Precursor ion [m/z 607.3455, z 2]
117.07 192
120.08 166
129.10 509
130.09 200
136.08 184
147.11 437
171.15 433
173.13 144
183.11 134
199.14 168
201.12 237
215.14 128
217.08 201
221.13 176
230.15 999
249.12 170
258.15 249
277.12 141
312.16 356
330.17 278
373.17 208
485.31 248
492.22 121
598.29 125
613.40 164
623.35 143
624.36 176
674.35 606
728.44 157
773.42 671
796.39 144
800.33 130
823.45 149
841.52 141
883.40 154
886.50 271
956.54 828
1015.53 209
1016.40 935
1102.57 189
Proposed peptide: (cam)-SIDLDKPLQK [tentative]; SID(cam)LDKPLQK [doubtful]
Annotated peaks under the best match:
* 230.15 = a2
* 956.54 = y8
* 129.10 = y1-H2O
* 147.11 = y1
* 258.15 = b2
* 485.31 = y4
* 373.17 = b3
* 130.09 = y1-NH3
* 117.07 = a1
* 613.40 = y5
* 728.44 = y6
* 841.52 = y7

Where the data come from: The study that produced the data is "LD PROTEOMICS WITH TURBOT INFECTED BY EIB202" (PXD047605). Organism of origin: Scophthalmus maximus. Sample conditions: material: liver lipid droplets; time: 48 hours post-injection; treatment: PBS injection (control). For digestion, trypsin was used. These are HCD spectra acquired on Q Exactive HF.